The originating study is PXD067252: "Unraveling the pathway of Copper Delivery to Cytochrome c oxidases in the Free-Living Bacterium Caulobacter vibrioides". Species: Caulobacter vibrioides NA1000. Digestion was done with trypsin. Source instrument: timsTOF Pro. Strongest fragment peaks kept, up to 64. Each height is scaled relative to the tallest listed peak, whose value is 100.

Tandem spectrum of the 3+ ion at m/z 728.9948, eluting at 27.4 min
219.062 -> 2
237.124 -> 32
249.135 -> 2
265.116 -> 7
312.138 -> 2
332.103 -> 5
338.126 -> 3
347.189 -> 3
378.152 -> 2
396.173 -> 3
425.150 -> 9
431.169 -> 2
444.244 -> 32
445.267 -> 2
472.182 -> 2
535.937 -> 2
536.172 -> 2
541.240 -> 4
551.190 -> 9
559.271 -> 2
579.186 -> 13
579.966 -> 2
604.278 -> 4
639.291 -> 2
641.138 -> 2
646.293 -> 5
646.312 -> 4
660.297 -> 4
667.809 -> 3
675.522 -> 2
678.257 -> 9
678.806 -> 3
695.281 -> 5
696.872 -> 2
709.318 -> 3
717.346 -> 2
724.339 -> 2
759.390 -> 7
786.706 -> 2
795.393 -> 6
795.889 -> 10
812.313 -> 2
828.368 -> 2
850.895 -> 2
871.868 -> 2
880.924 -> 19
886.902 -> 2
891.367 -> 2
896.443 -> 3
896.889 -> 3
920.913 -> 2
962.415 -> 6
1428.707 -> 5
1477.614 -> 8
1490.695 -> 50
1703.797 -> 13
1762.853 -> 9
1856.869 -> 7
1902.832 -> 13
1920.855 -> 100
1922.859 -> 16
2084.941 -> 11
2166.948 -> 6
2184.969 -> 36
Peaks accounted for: {"y3 +AEK": 347.189, "y4 +P": 444.244, "y5 +D": 559.271, "y6 +S": 646.312, "y7 +I": 759.390, "y8 +H": 896.443, "y11++ +QYM[Oxidation]": 667.809, "y12++ +V": 717.346, "y13 +G": 1490.695, "y14++ +V": 795.393, "y15 +N": 1703.797, "y16++ +G": 880.924, "y17 +C[Carbamidomethyl]": 1920.855, "b2 +TY": 265.116, "b3 +C[Carbamidomethyl]": 425.150, "b6 +GNV": 695.281, "y17-CH4SO": 1856.869, "y17-H2O": 1902.832, "b5-NH3": 579.186, "b6-NH3": 678.257, "b9-NH3": 962.415, "a2": 237.124, "precursor": 2184.969, "internal C[Carbamidomethyl]GN": 332.103, "internal C[Carbamidomethyl]GNV": 431.169, "y14++ isotope": 795.889}
Leading candidate: TYC[Carbamidomethyl]GNVGVQYM[Oxidation]HISDPAEK
Posterior probability: 99%
PTMs: carbamidomethylation on C3 and oxidation on M11; Monoisotopic mass: 2183.9616 Da; Mass error: +0.4 ppm; Backbone bonds with an ion: 13 of 18; Species: Caulobacter vibrioides; Residues the ladder does not order: T1-Y2, Q9-M11, A17-K19